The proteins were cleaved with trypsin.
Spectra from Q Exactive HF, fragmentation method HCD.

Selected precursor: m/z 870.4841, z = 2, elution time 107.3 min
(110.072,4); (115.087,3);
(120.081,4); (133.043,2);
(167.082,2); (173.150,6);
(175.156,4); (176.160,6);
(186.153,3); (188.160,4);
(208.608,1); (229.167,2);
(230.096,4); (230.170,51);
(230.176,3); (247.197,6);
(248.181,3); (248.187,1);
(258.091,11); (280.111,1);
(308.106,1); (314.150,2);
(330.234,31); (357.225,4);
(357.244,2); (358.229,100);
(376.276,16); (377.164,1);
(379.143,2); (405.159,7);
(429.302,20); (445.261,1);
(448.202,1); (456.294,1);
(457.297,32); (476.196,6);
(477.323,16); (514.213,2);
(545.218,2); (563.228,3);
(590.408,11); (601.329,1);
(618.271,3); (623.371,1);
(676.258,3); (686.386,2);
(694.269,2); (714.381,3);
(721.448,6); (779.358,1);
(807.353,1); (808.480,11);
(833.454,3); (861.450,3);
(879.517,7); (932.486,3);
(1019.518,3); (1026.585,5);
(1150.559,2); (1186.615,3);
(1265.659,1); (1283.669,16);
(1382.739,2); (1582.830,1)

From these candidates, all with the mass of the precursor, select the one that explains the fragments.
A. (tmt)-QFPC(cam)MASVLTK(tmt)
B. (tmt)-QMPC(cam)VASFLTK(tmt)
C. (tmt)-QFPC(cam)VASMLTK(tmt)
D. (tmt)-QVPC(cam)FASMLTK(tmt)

(tmt)-QVPC(cam)FASMLTK(tmt), choice D. Count the b and y ions that match: 6 for A, 6 for B, 12 for C and 17 for D.

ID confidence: 99%
Peak identities: 376.28 -> y1 +K(tmt), 477.32 -> y2 +T, 590.41 -> y3 +L, 721.45 -> y4 +M, 808.48 -> y5 +S, 879.52 -> y6 +A, 1026.59 -> y7 +F, 1186.62 -> y8 +C(cam), 1283.67 -> y9 +P, 1382.74 -> y10 +V, 358.23 -> b1 +(tmt)-Q, 457.30 -> b2 +V, 714.38 -> b4 +PC(cam), 861.45 -> b5 +F, 932.49 -> b6 +A, 1019.52 -> b7 +S, 1150.56 -> b8 +M, 1265.66 -> y9-H2O, 330.23 -> a1, 429.30 -> a2, 686.39 -> a4, 833.45 -> a5, 230.10 -> int. PC(cam)-CO, 258.09 -> int. PC(cam), 280.11 -> int. C(cam)F-CO, 308.11 -> int. C(cam)F, 379.14 -> int. C(cam)FA, 405.16 -> int. PC(cam)F, 476.20 -> int. PC(cam)FA, 563.23 -> int. PC(cam)FAS, 694.27 -> int. PC(cam)FASM, 120.08 -> immonium F, 133.04 -> immonium C(cam), 230.17 -> cleaved tag